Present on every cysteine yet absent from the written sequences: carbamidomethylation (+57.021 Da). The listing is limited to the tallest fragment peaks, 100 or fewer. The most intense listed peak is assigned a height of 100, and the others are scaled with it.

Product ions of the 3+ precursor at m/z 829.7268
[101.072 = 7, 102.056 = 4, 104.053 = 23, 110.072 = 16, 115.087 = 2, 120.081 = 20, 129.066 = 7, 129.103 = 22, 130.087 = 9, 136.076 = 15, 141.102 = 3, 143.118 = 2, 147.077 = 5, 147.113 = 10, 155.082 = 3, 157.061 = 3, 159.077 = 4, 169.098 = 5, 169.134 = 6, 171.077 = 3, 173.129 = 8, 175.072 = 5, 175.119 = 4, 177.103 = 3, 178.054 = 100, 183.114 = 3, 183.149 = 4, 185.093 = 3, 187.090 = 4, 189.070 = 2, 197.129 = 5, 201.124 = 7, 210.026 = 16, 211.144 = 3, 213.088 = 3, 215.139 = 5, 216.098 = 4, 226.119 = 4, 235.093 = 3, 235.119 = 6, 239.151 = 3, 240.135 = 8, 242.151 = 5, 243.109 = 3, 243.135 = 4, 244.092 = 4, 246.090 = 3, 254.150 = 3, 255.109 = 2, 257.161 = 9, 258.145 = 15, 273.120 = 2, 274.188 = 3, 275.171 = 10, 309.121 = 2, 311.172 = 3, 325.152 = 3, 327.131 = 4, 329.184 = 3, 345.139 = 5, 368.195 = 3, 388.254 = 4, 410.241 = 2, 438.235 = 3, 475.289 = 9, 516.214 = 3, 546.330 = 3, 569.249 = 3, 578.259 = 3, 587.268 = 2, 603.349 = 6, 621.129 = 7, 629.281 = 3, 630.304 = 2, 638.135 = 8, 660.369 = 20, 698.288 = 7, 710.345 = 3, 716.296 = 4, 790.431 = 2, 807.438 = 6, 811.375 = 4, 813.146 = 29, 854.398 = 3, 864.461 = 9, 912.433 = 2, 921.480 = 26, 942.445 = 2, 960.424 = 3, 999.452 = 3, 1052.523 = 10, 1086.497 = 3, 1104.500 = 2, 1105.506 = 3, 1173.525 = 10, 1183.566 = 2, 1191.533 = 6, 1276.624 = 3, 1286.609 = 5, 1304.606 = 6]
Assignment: SSSTLPHGSSYSLMMGGFGGASIQK - 0.99
Mods: none; Formula: C106H167N29O36S2; Error: +0.6 ppm; Share of listed intensity explained: 48%; Backbone bonds with an ion: 17 of 24; Observed mass: 2486.159 Da
Fragment matches: 147.113: y1 | 275.171: y2 | 388.254: y3 | 475.289: y4 | 546.330: y5 | 603.349: y6 | 660.369: y7 | 807.438: y8 | 864.461: y9 | 921.480: y10 | 1052.523: y11 | 1183.566: y12 | 175.072: b2 | 710.345: b7 | 854.398: b9 | 1104.500: b11 | 1191.533: b12 | 1304.606: b13 | 129.103: y1-H2O | 130.087: y1-NH3 | 257.161: y2-H2O | 258.145: y2-NH3 | 157.061: b2-H2O | 244.092: b3-H2O | 345.139: b4-H2O | 1086.497: b11-H2O | 1173.525: b12-H2O | 587.268: b12-H2O^2+ | 1286.609: b13-H2O | 147.077: a2 | 1276.624: a13 | 216.098: internal-GAS | 246.090: internal-MGG | 273.120: internal-GGAS | 311.172: internal-SIQ-H2O | 329.184: internal-SIQ | 101.072: imm(Q) | 104.053: imm(M) | 110.072: imm(H) | 120.081: imm(F) | 136.076: imm(Y) | 1105.506: b11 M+1

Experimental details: The specimen is from Homo sapiens. The sample: material: peripheral blood mononuclear cells; treatment: inflammatory stimulation; extract: nuclear proteins; method: Q Exactive LC-MS/MS. Fragmentation was done with HCD.